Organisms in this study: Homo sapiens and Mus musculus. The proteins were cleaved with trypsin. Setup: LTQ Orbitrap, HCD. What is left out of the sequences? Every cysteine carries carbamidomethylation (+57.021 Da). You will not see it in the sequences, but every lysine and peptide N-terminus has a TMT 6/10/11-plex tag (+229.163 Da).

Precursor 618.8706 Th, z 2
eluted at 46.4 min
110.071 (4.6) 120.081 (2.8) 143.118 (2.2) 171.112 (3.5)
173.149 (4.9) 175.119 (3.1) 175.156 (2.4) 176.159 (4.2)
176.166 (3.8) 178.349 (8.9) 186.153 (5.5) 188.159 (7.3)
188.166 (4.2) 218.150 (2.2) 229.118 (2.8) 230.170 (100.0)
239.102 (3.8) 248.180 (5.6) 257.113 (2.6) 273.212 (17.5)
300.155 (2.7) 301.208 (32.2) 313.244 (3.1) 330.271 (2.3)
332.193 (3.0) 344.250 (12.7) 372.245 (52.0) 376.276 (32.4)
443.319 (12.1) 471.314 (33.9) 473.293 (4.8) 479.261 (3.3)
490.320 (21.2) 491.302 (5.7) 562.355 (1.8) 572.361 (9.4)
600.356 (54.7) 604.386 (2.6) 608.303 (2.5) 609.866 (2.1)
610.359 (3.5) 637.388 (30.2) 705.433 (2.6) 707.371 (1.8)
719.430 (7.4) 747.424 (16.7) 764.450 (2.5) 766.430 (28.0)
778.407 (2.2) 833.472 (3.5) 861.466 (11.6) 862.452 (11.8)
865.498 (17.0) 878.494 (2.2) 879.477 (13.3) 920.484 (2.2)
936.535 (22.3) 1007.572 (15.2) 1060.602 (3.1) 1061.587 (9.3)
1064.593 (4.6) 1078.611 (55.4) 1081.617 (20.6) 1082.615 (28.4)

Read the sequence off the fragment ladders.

Neutral mass 1235.727 Da (precursor m/z 618.8706, 2+).

From the C-terminus, the y series, with water plus one proton (19.018) as its origin:
y1 376.276: +357.258 = K(+229.16)
y2 490.320: +114.044 = N
y3 637.388: +147.068 = F
y4 766.430: +129.042 = E
y5 865.498: +99.068 = V
y6 936.535: +71.037 = A
Mass difference, last y ion to MH+: 300.20 = A with the terminal +229.16

Take a proton (1.007) as the start and read the b series from the N-terminus:
b1 301.208: +300.201 = A with the terminal +229.16
b2 372.245: +71.037 = A
b3 471.314: +99.069 = V
b4 600.356: +129.042 = E
b5 747.424: +147.068 = F
b6 861.466: +114.042 = N
Gap between the last b ion and the whole peptide (MH+, less water): 357.26 = K(+229.16)

The peptide AAVEFNK is the match, with a theoretical mass of 1235.728 Da.

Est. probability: 0.99
Peak labels: 120.081 [F immonium], 143.118 [internal AV-CO], 171.112 [internal AV], 229.118 [internal VE], 230.170 [tag ion], 273.212 [a1], 300.155 [internal AVE], 301.208 [b1], 344.250 [a2], 372.245 [b2], 376.276 [y1], 443.319 [a3], 471.314 [b3], 473.293 [y2-NH3], 490.320 [y2], 572.361 [a4], 600.356 [b4], 609.866 [precursor-H2O++], 610.359 [precursor-NH3++], 637.388 [y3], 719.430 [a5], 747.424 [b5], 766.430 [y4], 833.472 [a6], 861.466 [b6], 865.498 [y5], 936.535 [y6]